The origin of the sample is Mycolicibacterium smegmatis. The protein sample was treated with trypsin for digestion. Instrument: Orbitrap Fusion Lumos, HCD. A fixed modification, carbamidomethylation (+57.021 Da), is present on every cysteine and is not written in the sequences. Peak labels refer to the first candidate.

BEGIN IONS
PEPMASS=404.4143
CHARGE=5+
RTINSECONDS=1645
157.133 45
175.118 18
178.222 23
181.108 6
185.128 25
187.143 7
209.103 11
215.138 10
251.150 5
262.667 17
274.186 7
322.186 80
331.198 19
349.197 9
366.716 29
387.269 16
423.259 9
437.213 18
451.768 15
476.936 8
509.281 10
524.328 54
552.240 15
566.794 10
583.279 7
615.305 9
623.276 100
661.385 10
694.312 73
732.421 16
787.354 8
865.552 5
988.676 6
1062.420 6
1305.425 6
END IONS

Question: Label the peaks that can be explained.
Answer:
175.12  y1
274.19  y2
387.27  y3
524.33  y4
262.67  y4^2
661.39  y5
331.20  y5^2
732.42  y6
366.72  y6^2
423.26  y7^2
451.77  y8^2
509.28  y9^2
566.79  y10^2
215.14  b2
187.14  a2
322.19  int(IAH)

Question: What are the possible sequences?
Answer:
- LTLRDESADDGIAHHLVR - near certain

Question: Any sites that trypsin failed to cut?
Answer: 1, after R4.